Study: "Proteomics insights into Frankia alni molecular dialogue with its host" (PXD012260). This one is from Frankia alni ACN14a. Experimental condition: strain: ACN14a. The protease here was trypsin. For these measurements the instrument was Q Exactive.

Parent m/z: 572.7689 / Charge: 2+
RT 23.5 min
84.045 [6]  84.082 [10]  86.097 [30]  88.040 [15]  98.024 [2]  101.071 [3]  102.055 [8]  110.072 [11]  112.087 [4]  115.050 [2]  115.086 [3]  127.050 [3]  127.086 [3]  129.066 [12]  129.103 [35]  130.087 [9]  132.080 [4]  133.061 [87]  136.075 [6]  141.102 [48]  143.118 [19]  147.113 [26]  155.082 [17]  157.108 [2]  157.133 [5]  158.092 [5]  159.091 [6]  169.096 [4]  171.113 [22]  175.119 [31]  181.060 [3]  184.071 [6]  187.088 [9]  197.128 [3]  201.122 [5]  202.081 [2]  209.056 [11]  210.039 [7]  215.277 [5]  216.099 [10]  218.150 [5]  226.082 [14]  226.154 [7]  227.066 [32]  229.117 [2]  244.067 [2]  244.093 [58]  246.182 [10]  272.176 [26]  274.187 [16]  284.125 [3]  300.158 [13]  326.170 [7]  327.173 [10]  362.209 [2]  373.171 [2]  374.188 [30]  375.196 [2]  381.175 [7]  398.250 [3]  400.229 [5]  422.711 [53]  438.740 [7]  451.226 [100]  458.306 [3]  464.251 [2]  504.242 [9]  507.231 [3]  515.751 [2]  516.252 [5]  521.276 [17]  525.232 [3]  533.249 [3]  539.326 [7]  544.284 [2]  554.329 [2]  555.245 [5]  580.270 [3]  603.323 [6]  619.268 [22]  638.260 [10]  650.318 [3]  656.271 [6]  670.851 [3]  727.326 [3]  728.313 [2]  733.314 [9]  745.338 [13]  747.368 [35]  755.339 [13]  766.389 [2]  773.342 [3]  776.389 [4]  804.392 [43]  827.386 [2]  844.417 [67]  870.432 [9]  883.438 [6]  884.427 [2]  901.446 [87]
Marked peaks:
y1: 147.113
y2: 246.182
y4: 464.251
y5: 521.276
y6: 650.318
y7: 747.368
y7²⁺: 374.188
y8: 804.392
y9: 901.446
y9²⁺: 451.226
b2: 244.093
y1-H2O: 129.103
y1-NH3: 130.087
y9-H2O: 883.438
y9-NH3: 884.427
b2-H2O: 226.082
b2-NH3: 227.066
a1: 88.040
a2: 216.099
int GPE: 284.125
int PGPE: 381.175
int PGPEGS: 525.232
imm(E-H2O): 84.045
imm(K-NH3): 84.082
imm(Q): 101.071
imm(E): 102.055
Candidates:
1) DQPGPEGSMVK - firm
Modified residues: none
Precursor mass error: +0.2 ppm
Explained intensity: 43%
Cleavages seen: 8 of 10
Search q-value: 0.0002
Observed mass: 1143.523 Da
Probable second peptide in the scan: LWPKDEAER (2+, m/z 572.29): y1 175.119, y3 375.196, y4 504.242, y5 619.268, y7 844.417